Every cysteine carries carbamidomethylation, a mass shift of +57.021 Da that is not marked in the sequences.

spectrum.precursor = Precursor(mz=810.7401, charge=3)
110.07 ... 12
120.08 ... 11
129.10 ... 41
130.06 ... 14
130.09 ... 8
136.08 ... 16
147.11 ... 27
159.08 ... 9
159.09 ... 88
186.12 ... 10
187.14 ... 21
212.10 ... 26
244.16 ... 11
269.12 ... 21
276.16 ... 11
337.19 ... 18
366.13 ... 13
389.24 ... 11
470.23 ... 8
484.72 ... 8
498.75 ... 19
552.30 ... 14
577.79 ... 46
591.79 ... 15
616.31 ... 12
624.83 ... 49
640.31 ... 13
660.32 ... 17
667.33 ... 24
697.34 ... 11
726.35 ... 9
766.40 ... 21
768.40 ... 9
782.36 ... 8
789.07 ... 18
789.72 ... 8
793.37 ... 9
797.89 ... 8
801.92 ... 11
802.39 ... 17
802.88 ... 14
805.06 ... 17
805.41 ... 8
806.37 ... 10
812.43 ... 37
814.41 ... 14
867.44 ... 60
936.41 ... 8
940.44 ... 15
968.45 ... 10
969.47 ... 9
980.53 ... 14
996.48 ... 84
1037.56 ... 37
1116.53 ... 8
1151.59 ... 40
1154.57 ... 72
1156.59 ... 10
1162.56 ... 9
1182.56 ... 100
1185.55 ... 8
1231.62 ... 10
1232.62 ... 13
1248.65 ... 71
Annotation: y1 +K = 147.11, y2 +E = 276.16, y3 +L = 389.24, y4 +Y = 552.30, y5 +D = 667.33, y6 +V = 766.40, y7 +T = 867.44, y8 +L = 980.53, y9 +G = 1037.56, y10 +N = 1151.59, y11 +P = 1248.65, y11^2 = 624.83, b9^2 = 470.23, b10 +G = 996.48, b10^2 = 498.75, b11 +W = 1182.56, b11^2 = 591.79, b12^2 +P = 640.31, b13^2 +N = 697.34, y1-H2O = 129.10, y1-NH3 = 130.09, y11-NH3 = 1231.62, y11-NH3^2 = 616.31, y21-NH3^2 = 1156.59, a2 = 187.14, a11 = 1154.57, parent-NH3^3 = 805.06, int. TG = 159.08, int. PN = 212.10, int. PNG = 269.12, Imm-H = 110.07, Imm-Y = 136.08, Imm-W = 159.09, y11-NH3 iso1 = 1232.62
Possible identities:
1. TIHRETGSGGWPNGLTVDYLEK	99%
Mass error: +0.4 ppm; Explained intensity: 72%; Bond coverage: 13 of 21; Neutral mass: 2429.198 Da

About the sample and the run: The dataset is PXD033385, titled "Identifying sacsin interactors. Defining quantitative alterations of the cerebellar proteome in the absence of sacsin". Organisms in this study: Homo sapiens and Mus musculus. The sample: strain: C57BL/6; material: cerebellum; genotype: Sacs knockout; extract: whole tissue lysate (8 M urea); method: Orbitrap Exploris 480. The proteins had been digested by trypsin. The technique used to fragment the peptides was HCD.